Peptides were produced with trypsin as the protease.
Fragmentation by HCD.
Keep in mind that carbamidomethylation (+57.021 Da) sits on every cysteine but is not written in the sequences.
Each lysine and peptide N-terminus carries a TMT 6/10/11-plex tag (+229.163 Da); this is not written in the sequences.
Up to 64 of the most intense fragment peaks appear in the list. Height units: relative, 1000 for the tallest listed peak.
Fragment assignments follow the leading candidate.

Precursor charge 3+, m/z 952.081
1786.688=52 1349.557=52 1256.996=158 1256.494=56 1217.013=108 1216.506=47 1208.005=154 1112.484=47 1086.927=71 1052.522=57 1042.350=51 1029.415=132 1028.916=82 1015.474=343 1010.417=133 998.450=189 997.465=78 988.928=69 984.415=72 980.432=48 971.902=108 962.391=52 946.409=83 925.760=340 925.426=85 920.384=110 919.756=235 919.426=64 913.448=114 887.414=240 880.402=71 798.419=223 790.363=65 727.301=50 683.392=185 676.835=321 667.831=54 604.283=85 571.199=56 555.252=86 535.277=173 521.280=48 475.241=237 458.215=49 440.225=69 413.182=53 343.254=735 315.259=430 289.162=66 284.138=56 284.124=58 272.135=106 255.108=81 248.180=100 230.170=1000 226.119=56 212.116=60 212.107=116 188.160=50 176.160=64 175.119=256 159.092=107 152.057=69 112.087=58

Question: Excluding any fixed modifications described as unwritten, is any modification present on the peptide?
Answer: Yes. Present: phosphorylation on Y12.

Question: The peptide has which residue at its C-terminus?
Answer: Arginine, symbol R.

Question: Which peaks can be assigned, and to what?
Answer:
* 175.119 = y1 +R
* 289.162 = y2 +N
* 475.241 = y3 +W
* 604.283 = y4 +E
* 790.363 = y5 +W
* 887.414 = y6 +P
* 1015.474 = y7 +Q
* 1028.916 = y15^2
* 1256.494 = y19^2
* 343.254 = b1 +L
* 683.392 = b4 +PQD
* 798.419 = b5 +D
* 913.448 = b6 +D
* 535.277 = b7^2 +R
* 676.835 = b10^2 +PAD
* 920.384 = b13^2 +EY(+79.97)D
* 984.415 = b14^2 +Q
* 272.135 = y2-NH3
* 458.215 = y3-NH3
* 997.465 = y7-H2O
* 998.450 = y7-NH3
* 1112.484 = y8-H2O
* 962.391 = y14-H2O^2
* 1052.522 = b7-NH3
* 667.831 = b10-H2O^2
* 315.259 = a1
* 919.426 = parent-H3PO4^3
* 946.409 = parent-NH3^3
* 226.119 = internal PQ
* 284.124 = internal PAD
* 284.138 = internal PW
* 413.182 = internal PWE
* 440.225 = internal DRPA
* 571.199 = internal PQDDD
* 727.301 = internal PQDDDR
* 112.087 = imm R-NH3
* 159.092 = imm W
* 230.170 = intact tag
* 1029.415 = y15^2 isotope
* 1256.996 = y19^2 isotope

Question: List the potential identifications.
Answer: LPQDDDRPADEY(+79.97)DQPWEWNR (99%)

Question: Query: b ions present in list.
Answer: b1, b4, b5, b6, b7, b10, b13 and b14.

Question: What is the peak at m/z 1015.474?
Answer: Peak at m/z 1015.474, assigned y7: the last 7 residues (QPWEWNR), charge 1+.

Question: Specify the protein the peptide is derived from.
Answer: SH2 domain-containing adapter protein B (SHB, Q15464), residues 325 to 344.